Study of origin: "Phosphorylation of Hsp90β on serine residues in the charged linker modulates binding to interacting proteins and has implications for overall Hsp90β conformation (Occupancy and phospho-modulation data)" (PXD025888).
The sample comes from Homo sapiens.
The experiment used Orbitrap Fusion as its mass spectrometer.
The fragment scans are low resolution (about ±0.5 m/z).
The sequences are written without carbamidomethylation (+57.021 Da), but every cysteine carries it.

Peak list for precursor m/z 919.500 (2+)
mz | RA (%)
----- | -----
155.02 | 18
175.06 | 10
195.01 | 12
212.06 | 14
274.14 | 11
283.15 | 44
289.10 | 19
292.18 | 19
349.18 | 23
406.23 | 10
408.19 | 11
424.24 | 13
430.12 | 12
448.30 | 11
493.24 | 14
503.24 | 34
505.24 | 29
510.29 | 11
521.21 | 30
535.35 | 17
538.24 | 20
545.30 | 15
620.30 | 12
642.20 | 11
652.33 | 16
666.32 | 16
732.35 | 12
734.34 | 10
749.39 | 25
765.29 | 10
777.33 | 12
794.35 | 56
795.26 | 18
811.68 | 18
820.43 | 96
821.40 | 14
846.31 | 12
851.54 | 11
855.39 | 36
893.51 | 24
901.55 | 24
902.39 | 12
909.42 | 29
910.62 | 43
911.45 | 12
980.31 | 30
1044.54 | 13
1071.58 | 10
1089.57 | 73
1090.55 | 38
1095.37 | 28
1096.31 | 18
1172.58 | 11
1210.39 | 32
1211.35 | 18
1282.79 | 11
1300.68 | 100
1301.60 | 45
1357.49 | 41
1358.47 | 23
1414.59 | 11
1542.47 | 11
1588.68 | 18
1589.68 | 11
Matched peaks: y1 at 155.02, y2 at 292.18, y3 at 349.18, y4 at 448.30, y5 at 535.35, y6 at 666.32, y7 at 794.35, y8 at 893.51, y10 at 1089.57, y10^2+ at 545.30, y12 at 1300.68, y13 at 1414.59, y15 at 1588.68, y16^2+ at 851.54, b4 at 424.24, b5 at 538.24, b7 at 749.39, b8 at 846.31, b10 at 1044.54, b11 at 1172.58, b12^2+ at 652.33, y2-H2O at 274.14, y7-NH3 at 777.33, y10-H2O at 1071.58, b4-H2O at 406.23, b5-NH3 at 521.21, b7-NH3 at 732.35, a5 at 510.29, prec-H2O^2+ at 910.62, y7 isotope at 795.26, y10 isotope at 1090.55, y12 isotope at 1301.60, y15 isotope at 1589.68
Putative IDs:
1) K[+8.0142]ISSNPNPVVQMSVGHK[+8.0142], 0.99
Formula: C66[13C]12H132N20[15N]4O24S
Matched intensity: 53%
Cleavages seen: 14 of 16
Neutral mass: 1836.985 Da
Order taken from the database: P6-N7